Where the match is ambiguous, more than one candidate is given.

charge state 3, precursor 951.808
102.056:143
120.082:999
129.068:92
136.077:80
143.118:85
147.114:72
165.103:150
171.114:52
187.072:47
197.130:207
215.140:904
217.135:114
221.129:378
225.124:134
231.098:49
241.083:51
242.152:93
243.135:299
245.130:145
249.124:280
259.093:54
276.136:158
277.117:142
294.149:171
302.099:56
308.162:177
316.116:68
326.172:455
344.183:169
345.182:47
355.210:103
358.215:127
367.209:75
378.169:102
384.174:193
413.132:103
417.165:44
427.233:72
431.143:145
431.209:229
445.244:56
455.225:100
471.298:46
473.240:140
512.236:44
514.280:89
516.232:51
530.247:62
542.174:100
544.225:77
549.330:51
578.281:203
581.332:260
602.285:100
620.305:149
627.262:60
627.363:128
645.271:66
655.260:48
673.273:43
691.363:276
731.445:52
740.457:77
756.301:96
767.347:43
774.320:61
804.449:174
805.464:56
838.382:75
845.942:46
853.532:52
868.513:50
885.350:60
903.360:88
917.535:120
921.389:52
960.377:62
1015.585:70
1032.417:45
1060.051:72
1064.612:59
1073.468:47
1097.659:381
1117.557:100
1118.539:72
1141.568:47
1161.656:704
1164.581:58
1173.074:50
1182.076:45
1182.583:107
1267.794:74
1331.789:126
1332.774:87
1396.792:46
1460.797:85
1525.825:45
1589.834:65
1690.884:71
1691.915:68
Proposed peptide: EITFEN[Deamidated]GEELTEEGLPFLILFHM[Oxidation]K
Match confidence: 98%
Chemical formula: C131H197N27O42S
Calculated mass: 2852.3830 Da
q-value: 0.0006
Source protein: Endoplasmic reticulum resident protein 44 (ERP44, Q9BS26)
Neutral mass: 2852.402 Da
Fragment assignments: 120.08 is immonium F, 215.14 is a2, 1161.66 is y9, 326.17 is b3-H2O, 1097.66 is y9-CH4SO, 221.13 is internal TF-CO, 243.14 is b2, 249.12 is internal TF, 691.36 is y5, 581.33 is y9^2, 431.21 is y3, 578.28 is y4, 804.45 is y6, 294.15 is y2, 344.18 is b3, 620.31 is b5, 431.14 is internal EN[Deamidated]GE, 245.13 is internal PF, 102.06 is a1, 277.12 is y2-NH3, 473.24 is b4-H2O, 225.12 is b2-H2O, 627.36 is y5-CH4SO, 358.22 is internal LPF, 917.54 is y7, 217.14 is internal PF-CO, 1182.58 is y20^2 iso1, 378.17 is internal TFE, 1117.56 is y19^2, 602.29 is b5-H2O, 514.28 is y4-CH4SO, 1460.80 is y12, 143.12 is internal GL-CO, 367.21 is y3-CH4SO, 147.11 is y1, 1060.05 is y18^2, 1690.88 is y14, 316.12 is internal GEE, 1589.83 is y13, 1064.61 is y8, 302.10 is internal EN[Deamidated]G, 259.09 is internal EE, 921.39 is b8, 853.53 is y7-CH4SO, 171.11 is internal GL, 241.08 is internal EE-H2O, 549.33 is y9-CH4SO^2, 1173.07 is y20-H2O^2, 231.10 is internal TE, 187.07 is internal GE, 471.30 is internal LPFL, 845.94 is y14^2, 1032.42 is b9-H2O, 1182.08 is y20^2, 417.17 is internal TEEG

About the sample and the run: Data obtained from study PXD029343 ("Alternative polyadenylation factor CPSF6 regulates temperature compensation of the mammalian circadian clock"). Source species: Homo sapiens. Sample details: strain: U-2 OS; material: cells. Digestion protease: trypsin. Setup: Q Exactive HF, HCD.